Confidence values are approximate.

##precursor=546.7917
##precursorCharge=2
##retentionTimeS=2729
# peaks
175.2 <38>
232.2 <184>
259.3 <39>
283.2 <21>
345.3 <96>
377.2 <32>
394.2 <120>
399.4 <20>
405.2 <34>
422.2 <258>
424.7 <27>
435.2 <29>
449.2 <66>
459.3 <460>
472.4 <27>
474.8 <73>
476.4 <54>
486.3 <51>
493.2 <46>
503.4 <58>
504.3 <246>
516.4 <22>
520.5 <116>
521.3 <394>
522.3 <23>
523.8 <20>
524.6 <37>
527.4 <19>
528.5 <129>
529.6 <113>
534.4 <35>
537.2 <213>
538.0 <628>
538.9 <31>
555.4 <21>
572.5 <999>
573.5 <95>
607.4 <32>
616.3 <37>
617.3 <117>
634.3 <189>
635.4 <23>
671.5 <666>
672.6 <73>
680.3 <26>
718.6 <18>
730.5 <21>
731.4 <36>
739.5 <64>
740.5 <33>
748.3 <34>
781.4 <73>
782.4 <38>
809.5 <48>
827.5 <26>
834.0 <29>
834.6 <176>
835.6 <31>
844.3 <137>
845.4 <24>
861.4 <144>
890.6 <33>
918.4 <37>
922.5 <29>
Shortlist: {"SGNYVINIGR": "99%"}
Elemental formula: C47H77N15O15
Intensity explained: 75%
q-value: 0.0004
Precursor neutral mass: 1091.569 Da
Residues whose order the peaks leave open: S1-G2
Ion assignments: y1 = 175.2, y2 = 232.2, b3 = 259.3, y3 = 345.3, a4 = 394.2, b4-17 = 405.2, b4 = 422.2, y4 = 459.3, y8^2 = 474.8, b5-17 = 504.3, b5 = 521.3, b5 isotope = 522.3, p-18^2 = 538.0, y5-17 = 555.4, y5 = 572.5, y5 isotope = 573.5, b6-18 = 616.3, b6-17 = 617.3, b6 = 634.3, b6 isotope = 635.4, y6 = 671.5, y6 isotope = 672.6, b7-18 = 730.5, b7-17 = 731.4, b7 = 748.3, y7 = 834.6, y7 isotope = 835.6, b8 = 861.4, a9 = 890.6

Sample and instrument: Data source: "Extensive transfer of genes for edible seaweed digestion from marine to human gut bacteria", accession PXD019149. Material from Bacteroides thetaiotaomicron was analysed. Sample conditions: strain: 3731. Digested with trypsin. Which instrument and fragmentation? LTQ Orbitrap Classic and CID. Expect fragment mass errors of up to 0.5 m/z.